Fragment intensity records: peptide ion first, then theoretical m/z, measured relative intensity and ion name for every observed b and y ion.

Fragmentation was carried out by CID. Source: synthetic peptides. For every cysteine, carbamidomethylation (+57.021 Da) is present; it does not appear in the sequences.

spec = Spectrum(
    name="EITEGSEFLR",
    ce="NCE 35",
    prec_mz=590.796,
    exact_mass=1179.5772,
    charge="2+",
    moz=[175.119, 243.134, 288.203, 326.177, 344.182, 419.209, 435.271, 469.733, 473.224, 526.275, 530.246, 564.314, 617.278, 651.346, 708.367, 746.320, 837.410, 893.389, 938.458, 1006.473],
    relInt=[100, 100, 230, 270, 30, 40, 340, 719, 80, 80, 30, 490, 20, 220, 999, 30, 300, 20, 529, 50],
    assignment=["y1", "b2", "y2", "y5++", "b3", "y7++", "y3", "y8++", "b4", "y9++", "b5", "y4", "b6", "y5", "y6", "b7", "y7", "b8", "y8", "b9"]
)

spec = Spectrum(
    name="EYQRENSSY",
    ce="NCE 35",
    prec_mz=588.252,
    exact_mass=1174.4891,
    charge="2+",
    moz=[182.081, 269.113, 293.113, 356.145, 410.683, 421.172, 442.199, 454.199, 470.188, 497.715, 523.731, 577.273, 706.315, 755.332, 820.358, 883.390, 907.390, 994.422],
    relInt=[230, 170, 390, 40, 30, 30, 30, 40, 80, 999, 10, 60, 170, 80, 190, 250, 250, 300],
    assignment=["y1", "y2", "b2", "y3", "b6++", "b3", "y7++", "b7++", "y4", "b8++", "y8++", "b4", "b5", "y6", "b6", "y7", "b7", "b8"]
)

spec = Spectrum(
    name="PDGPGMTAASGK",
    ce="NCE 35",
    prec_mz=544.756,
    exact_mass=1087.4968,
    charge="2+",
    moz=[204.134, 213.087, 267.648, 270.108, 291.166, 333.168, 361.679, 362.203, 367.161, 410.205, 424.183, 433.241, 438.716, 496.229, 534.288, 555.223, 656.271, 665.329, 722.350, 727.308, 798.345, 819.403, 876.424, 885.377, 942.399, 991.451],
    relInt=[70, 280, 20, 220, 150, 10, 80, 100, 10, 130, 30, 130, 220, 90, 410, 70, 20, 140, 170, 40, 50, 400, 999, 50, 40, 360],
    assignment=["y2", "b2", "y6++", "b3", "y3", "y7++", "y8++", "y4", "b4", "y9++", "b5", "y5", "y10++", "y11++", "y6", "b6", "b7", "y7", "y8", "b8", "b9", "y9", "y10", "b10", "b11", "y11"]
)

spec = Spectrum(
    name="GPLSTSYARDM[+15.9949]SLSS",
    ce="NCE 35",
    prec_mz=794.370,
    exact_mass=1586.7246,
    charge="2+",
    moz=[268.166, 306.166, 355.198, 393.198, 406.184, 456.245, 523.235, 524.757, 540.233, 543.277, 566.751, 598.274, 617.274, 641.790, 655.260, 660.790, 698.332, 706.341, 717.332, 741.848, 765.859, 777.378, 811.361, 882.399, 933.479, 1045.462, 1048.506, 1132.494, 1195.541, 1233.542, 1282.573, 1320.574, 1395.657, 1433.658],
    relInt=[60, 20, 70, 60, 20, 50, 30, 20, 60, 50, 30, 60, 10, 150, 110, 50, 999, 140, 30, 669, 70, 420, 360, 529, 380, 390, 210, 490, 250, 270, 130, 290, 130, 30],
    assignment=["b3", "y3", "b4", "y4", "y7++", "b5", "y9++", "b10++", "y5", "b6", "y10++", "b11++", "y11++", "b12++", "y6", "y12++", "b13++", "b7", "y13++", "b14++", "y14++", "b8", "y7", "y8", "b9", "y9", "b10", "y10", "b11", "y11", "b12", "y12", "b13", "y13"]
)

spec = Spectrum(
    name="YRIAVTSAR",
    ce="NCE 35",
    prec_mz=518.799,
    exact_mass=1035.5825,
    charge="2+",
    moz=[175.119, 246.156, 302.674, 320.172, 333.188, 352.708, 359.216, 396.224, 431.743, 433.256, 434.236, 437.267, 504.293, 533.304, 603.361, 604.341, 704.409, 717.425, 791.441, 862.478],
    relInt=[200, 30, 30, 270, 60, 10, 20, 30, 30, 100, 270, 140, 140, 190, 190, 589, 120, 999, 150, 350],
    assignment=["y1", "y2", "y6++", "b2", "y3", "b6++", "y7++", "b7++", "b8++", "b3", "y4", "y8++", "b4", "y5", "b5", "y6", "b6", "y7", "b7", "b8"]
)

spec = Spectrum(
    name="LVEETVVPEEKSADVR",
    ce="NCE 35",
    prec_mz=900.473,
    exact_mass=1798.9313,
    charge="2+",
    moz=[274.187, 342.202, 471.245, 515.762, 547.283, 565.296, 572.293, 665.354, 671.361, 675.378, 729.875, 770.429, 794.397, 804.421, 843.931, 933.464, 1030.516, 1129.585, 1228.653, 1329.701, 1526.758],
    relInt=[40, 20, 20, 20, 30, 10, 30, 40, 100, 40, 30, 60, 110, 40, 20, 20, 999, 330, 70, 40, 90],
    assignment=["y2", "b3", "b4", "y9++", "y5", "y10++", "b5", "y12++", "b6", "y6", "y13++", "b7", "y14++", "y7", "y15++", "y8", "y9", "y10", "y11", "y12", "b14"]
)

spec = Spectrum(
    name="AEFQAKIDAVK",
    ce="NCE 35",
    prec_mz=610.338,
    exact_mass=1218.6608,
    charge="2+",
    moz=[201.087, 246.181, 317.218, 348.155, 432.245, 436.764, 476.214, 487.751, 510.298, 545.329, 547.251, 574.819, 673.424, 675.346, 744.461, 788.430, 872.520, 903.457, 974.494, 1019.588, 1073.563],
    relInt=[50, 30, 140, 40, 80, 30, 30, 10, 999, 120, 80, 60, 170, 20, 280, 60, 100, 220, 80, 120, 180],
    assignment=["b2", "y2", "y3", "b3", "y4", "y8++", "b4", "b9++", "y9++", "y5", "b5", "y10++", "y6", "b6", "y7", "b7", "y8", "b8", "b9", "y9", "b10"]
)

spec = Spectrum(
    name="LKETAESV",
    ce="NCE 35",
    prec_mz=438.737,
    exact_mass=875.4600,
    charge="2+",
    moz=[205.118, 242.186, 334.161, 336.682, 371.229, 380.198, 405.198, 472.277, 506.246, 543.314, 635.288, 672.356, 759.388, 763.383],
    relInt=[692, 329, 154, 22, 263, 241, 198, 307, 77, 329, 472, 999, 571, 132],
    assignment=["y2", "b2", "y3", "b6++", "b3", "b7++", "y4", "b4", "y5", "b5", "y6", "b6", "b7", "y7"]
)

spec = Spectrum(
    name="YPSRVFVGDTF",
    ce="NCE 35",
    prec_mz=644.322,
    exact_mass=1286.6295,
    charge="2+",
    moz=[261.123, 267.134, 348.155, 382.161, 425.235, 439.182, 453.745, 470.748, 504.257, 511.259, 514.264, 538.251, 561.783, 562.790, 603.325, 685.319, 750.393, 784.388, 849.462, 906.483, 940.489, 1021.510, 1027.521, 1122.558, 1124.573],
    relInt=[40, 330, 20, 30, 50, 60, 20, 10, 120, 490, 20, 280, 829, 280, 190, 90, 400, 20, 999, 150, 20, 470, 110, 190, 20],
    assignment=["b2", "y2", "b3", "y3", "b7++", "y4", "b8++", "y8++", "b4", "b9++", "y9++", "y5", "b10++", "y10++", "b5", "y6", "b6", "y7", "b7", "b8", "y8", "b9", "y9", "b10", "y10"]
)

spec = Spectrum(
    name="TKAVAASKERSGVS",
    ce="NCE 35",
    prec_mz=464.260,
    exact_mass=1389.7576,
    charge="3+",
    moz=[230.150, 301.187, 379.232, 381.709, 400.255, 425.225, 443.753, 496.262, 505.273, 545.796, 581.315, 629.362, 634.315, 643.365, 645.362],
    relInt=[50, 10, 10, 10, 30, 30, 40, 40, 10, 110, 999, 20, 30, 80, 40],
    assignment=["b2", "b3", "b8++", "y7++", "b4", "y8++", "b9++", "y10++", "y5", "y11++", "y12++", "b7", "y6", "b13++", "y13++"]
)

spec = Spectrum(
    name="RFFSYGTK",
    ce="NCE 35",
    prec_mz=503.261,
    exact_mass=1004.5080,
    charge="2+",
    moz=[147.113, 248.160, 304.177, 305.182, 351.676, 430.208, 451.245, 468.245, 538.277, 555.277, 701.341, 702.346, 758.362, 849.414, 859.410],
    relInt=[61, 146, 37, 195, 24, 85, 134, 134, 231, 97, 463, 256, 621, 158, 999],
    assignment=["y1", "y2", "b2", "y3", "y6++", "b7++", "b3", "y4", "b4", "y5", "b5", "y6", "b6", "y7", "b7"]
)

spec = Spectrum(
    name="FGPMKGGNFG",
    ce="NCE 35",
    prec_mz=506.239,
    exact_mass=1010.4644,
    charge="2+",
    moz=[205.097, 337.151, 404.195, 433.190, 451.194, 468.723, 561.285, 579.289, 618.307, 675.328, 710.329, 807.382, 864.403],
    relInt=[20, 10, 999, 100, 50, 40, 30, 60, 20, 30, 30, 70, 50],
    assignment=["b2", "y3", "y8++", "b4", "y5", "b9++", "b5", "y6", "b6", "b7", "y7", "y8", "y9"]
)

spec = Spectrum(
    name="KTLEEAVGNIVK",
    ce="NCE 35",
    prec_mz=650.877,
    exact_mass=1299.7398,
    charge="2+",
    moz=[230.150, 246.181, 343.234, 359.265, 471.748, 472.277, 473.308, 528.290, 530.330, 536.306, 577.824, 601.319, 629.398, 672.356, 700.435, 771.425, 828.446, 829.478, 942.489, 958.520, 1055.573, 1071.604, 1154.642, 1172.652],
    relInt=[65, 143, 39, 65, 39, 117, 117, 156, 675, 26, 26, 130, 389, 143, 519, 350, 65, 675, 311, 532, 506, 739, 558, 999],
    assignment=["b2", "y2", "b3", "y3", "b9++", "b4", "y4", "b10++", "y5", "y10++", "b11++", "b5", "y6", "b6", "y7", "b7", "b8", "y8", "b9", "y9", "b10", "y10", "b11", "y11"]
)